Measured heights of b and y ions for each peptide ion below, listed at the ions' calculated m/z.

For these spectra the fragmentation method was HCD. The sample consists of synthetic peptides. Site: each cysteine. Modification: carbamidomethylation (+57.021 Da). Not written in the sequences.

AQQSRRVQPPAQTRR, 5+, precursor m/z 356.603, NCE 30
  [175.1190,28%] [y1]
  [200.1030,8%] [b2]
  [216.6375,2%] [y3++]
  [275.8279,8%] [y7+++]
  [276.1596,4%] [b7+++]
  [280.6668,4%] [y4++]
  [316.1854,14%] [y5++]
  [318.8458,3%] [b8+++]
  [364.7117,64%] [y6++]
  [403.5705,10%] [y10+++]
  [413.2381,100%] [y7++]
  [413.7357,40%] [b7++]
  [432.2677,6%] [y3]
  [477.2674,8%] [y8++]
  [477.7650,21%] [b8++]
  [526.8016,8%] [y9++]
  [527.3011,6%] [y13+++]
  [560.3263,2%] [y4]
  [574.8178,10%] [b10++]
  [610.3364,5%] [b11++]
  [631.3634,2%] [y5]
  [728.4162,2%] [y6]

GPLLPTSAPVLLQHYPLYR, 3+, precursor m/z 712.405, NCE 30
  [155.0815,21%] [b2]
  [175.1190,4%] [y1]
  [268.1656,55%] [b3]
  [381.2496,12%] [b4]
  [548.3191,12%] [y4]
  [666.3821,2%] [b7]
  [699.8983,18%] [y11++]
  [711.3824,6%] [y5]
  [735.4168,5%] [y12++]
  [778.9328,9%] [y13++]
  [829.4567,6%] [y14++]
  [848.4413,8%] [y6]
  [877.9830,100%] [y15++]
  [934.5251,5%] [y16++]
  [976.4999,8%] [y7]
  [1089.5840,6%] [y8]
  [1202.6681,4%] [y9]
  [1301.7365,1%] [y10]
  [1398.7892,12%] [y11]
  [1556.8584,1%] [y13]

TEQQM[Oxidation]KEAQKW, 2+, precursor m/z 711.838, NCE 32
  [205.0972,19%] [y1]
  [231.0975,62%] [b2]
  [333.1921,100%] [y2]
  [359.1561,36%] [b3]
  [487.2147,16%] [b4]
  [532.2878,25%] [y4]
  [596.7926,28%] [y9++]
  [609.7928,17%] [b10++]
  [634.2501,20%] [b5]
  [661.3139,31%] [y10++]
  [661.3304,31%] [y5]
  [789.4254,28%] [y6]
  [891.3876,29%] [b7]
  [936.4608,29%] [y7]
  [962.4247,39%] [b8]
  [1064.5193,23%] [y8]
  [1090.4834,30%] [b9]

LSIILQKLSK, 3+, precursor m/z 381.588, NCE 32
  [147.1128,12%] [y1]
  [201.1234,81%] [b2]
  [234.1448,27%] [y2]
  [238.1656,1%] [y4++]
  [302.1949,1%] [y5++]
  [314.2074,24%] [b3]
  [347.2289,26%] [y3]
  [358.7369,15%] [y6++]
  [415.2789,31%] [y7++]
  [427.2915,4%] [b4]
  [471.8210,4%] [y8++]
  [475.3239,38%] [y4]
  [515.3370,6%] [y9++]
  [603.3824,44%] [y5]
  [716.4665,100%] [y6]
  [796.5291,2%] [b7]
  [829.5505,61%] [y7]
  [942.6346,1%] [y8]

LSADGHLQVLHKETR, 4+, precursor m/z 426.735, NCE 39
  [175.1190,46%] [y1]
  [201.1234,13%] [b2]
  [267.1557,5%] [y4++]
  [276.1666,99%] [y2]
  [335.6852,41%] [y5++]
  [392.2272,6%] [y6++]
  [405.2092,46%] [y3]
  [420.9106,15%] [y10+++]
  [439.9177,2%] [y11+++]
  [441.7614,5%] [y7++]
  [461.2431,3%] [b9++]
  [505.7907,13%] [y8++]
  [533.3042,100%] [y4]
  [562.3328,20%] [y9++]
  [581.2678,15%] [b6]
  [630.8622,2%] [y10++]
  [659.3729,3%] [y11++]
  [670.3631,93%] [y5]
  [716.8864,7%] [y12++]
  [783.4471,62%] [y6]
  [882.5156,41%] [y7]
  [1010.5742,32%] [y8]
  [1123.6582,18%] [y9]

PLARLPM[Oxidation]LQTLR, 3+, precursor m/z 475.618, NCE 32
  [175.1190,14%] [y1]
  [211.1441,10%] [b2]
  [219.6448,3%] [b4++]
  [276.1868,4%] [b5++]
  [282.1812,1%] [b3]
  [288.2030,4%] [y2]
  [324.7132,6%] [b6++]
  [389.2507,13%] [y3]
  [398.2309,12%] [b7++]
  [437.7444,5%] [y7++]
  [438.2823,4%] [b4]
  [454.7729,1%] [b8++]
  [494.2864,1%] [y8++]
  [517.3093,17%] [y4]
  [518.8022,2%] [b9++]
  [551.3664,6%] [b5]
  [569.3260,2%] [b10++]
  [572.3370,5%] [y9++]
  [607.8555,94%] [y10++]
  [630.3933,18%] [y5]
  [664.3976,100%] [y11++]
  [777.4287,2%] [y6]
  [795.4545,4%] [b7]
  [874.4815,5%] [y7]
  [908.5386,2%] [b8]
  [987.5656,2%] [y8]

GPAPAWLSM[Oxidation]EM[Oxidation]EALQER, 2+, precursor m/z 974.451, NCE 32
  [155.0815,54%] [b2]
  [175.1190,55%] [y1]
  [226.1186,61%] [b3]
  [304.1616,19%] [y2]
  [394.2085,54%] [b5]
  [432.2201,50%] [y3]
  [545.3042,37%] [y4]
  [580.2878,45%] [b6]
  [616.3413,39%] [y5]
  [693.3719,43%] [b7]
  [745.3839,38%] [y6]
  [777.8500,17%] [y12++]
  [861.8949,100%] [y14++]
  [892.4193,17%] [y7]
  [1021.4619,34%] [y8]
  [1168.4973,38%] [y9]
  [1255.5293,94%] [y10]
  [1368.6134,56%] [y11]
  [1554.6927,22%] [y12]

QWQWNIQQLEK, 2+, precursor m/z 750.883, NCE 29
  [147.1128,23%] [y1]
  [276.1554,26%] [y2]
  [315.1452,43%] [b2]
  [389.2395,23%] [y3]
  [443.2037,23%] [b3]
  [517.2980,30%] [y4]
  [529.7851,2%] [y8++]
  [645.3566,48%] [y5]
  [743.3260,2%] [b5]
  [758.4407,37%] [y6]
  [856.4100,3%] [b6]
  [872.4836,79%] [y7]
  [1058.5629,100%] [y8]
  [1186.6215,44%] [y9]
  [1354.6538,2%] [b10]

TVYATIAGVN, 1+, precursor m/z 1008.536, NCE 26
  [133.0608,8%] [y1]
  [201.1234,19%] [b2]
  [232.1292,6%] [y2]
  [289.1506,9%] [y3]
  [360.1878,29%] [y4]
  [364.1867,42%] [b3]
  [435.2238,63%] [b4]
  [473.2718,33%] [y5]
  [536.2715,100%] [b5]
  [574.3195,31%] [y6]
  [645.3566,10%] [y7]
  [649.3555,63%] [b6]
  [720.3926,41%] [b7]
  [777.4141,60%] [b8]
  [808.4199,11%] [y8]
  [876.4825,26%] [b9]

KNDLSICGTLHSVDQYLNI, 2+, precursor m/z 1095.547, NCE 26
  [243.1452,6%] [b2]
  [246.1448,11%] [y2]
  [358.1721,13%] [b3]
  [471.2562,12%] [b4]
  [671.3723,20%] [b6]
  [770.8749,12%] [b14++]
  [834.9041,22%] [b15++]
  [916.4358,70%] [b16++]
  [972.9778,100%] [b17++]
  [1029.9993,78%] [b18++]
  [1088.5371,13%] [y9]
  [1102.5562,15%] [b10]
  [1239.6150,9%] [b11]
  [1519.7209,9%] [y13]

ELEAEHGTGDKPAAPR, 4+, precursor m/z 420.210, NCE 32
  [175.1190,7%] [y1]
  [243.1339,4%] [b2]
  [256.1530,85%] [y5++]
  [272.1717,8%] [y2]
  [320.2005,7%] [y6++]
  [343.2088,17%] [y3]
  [369.5282,19%] [y11+++]
  [414.2459,46%] [y4]
  [436.2215,11%] [y13+++]
  [479.2357,6%] [y14+++]
  [485.2592,15%] [y10++]
  [511.2987,100%] [y5]
  [553.7887,14%] [y11++]
  [618.3100,3%] [y12++]
  [639.3937,3%] [y6]
  [969.5112,3%] [y10]

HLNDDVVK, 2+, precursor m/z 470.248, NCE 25
  [147.1128,84%] [y1]
  [246.1812,36%] [y2]
  [251.1503,61%] [b2]
  [345.2496,28%] [y3]
  [460.2766,16%] [y4]
  [480.2201,19%] [b4]
  [575.3035,4%] [y5]
  [595.2471,55%] [b5]
  [689.3464,85%] [y6]
  [694.3155,100%] [b6]
  [793.3839,75%] [b7]
  [802.4305,82%] [y7]

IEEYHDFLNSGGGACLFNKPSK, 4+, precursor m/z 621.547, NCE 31
  [147.1128,23%] [y1]
  [234.1448,12%] [y2]
  [243.1339,60%] [b2]
  [331.1976,87%] [y3]
  [336.6530,5%] [b5++]
  [360.7056,5%] [y6++]
  [372.1765,9%] [b3]
  [394.1665,15%] [b6++]
  [417.2476,6%] [y7++]
  [441.5556,4%] [y13+++]
  [459.2926,21%] [y4]
  [467.7007,18%] [b7++]
  [497.2629,33%] [y8++]
  [532.7815,17%] [y9++]
  [535.2399,4%] [b4]
  [561.2922,25%] [y10++]
  [573.3355,32%] [y5]
  [581.2642,11%] [b9++]
  [589.8030,55%] [y11++]
  [618.3137,100%] [y12++]
  [624.7802,4%] [b10++]
  [650.3160,21%] [y18+++]
  [661.8297,87%] [y13++]
  [672.2988,5%] [b5]
  [704.6704,10%] [y19+++]
  [718.8512,68%] [y14++]
  [720.4039,64%] [y6]
  [747.6846,22%] [y20+++]
  [775.3932,16%] [y15++]
  [779.6917,18%] [b21+++]
  [787.3257,24%] [b6]
  [790.6989,38%] [y21+++]
  [833.4880,32%] [y7]
  [848.9274,8%] [y16++]
  [934.3941,53%] [b7]
  [974.9703,7%] [y18++]
  [993.5186,28%] [y8]
  [1047.4781,21%] [b8]
  [1056.5020,8%] [y19++]
  [1064.5558,6%] [y9]
  [1161.5211,8%] [b9]
  [1178.5986,8%] [y11]
  [1235.6201,9%] [y12]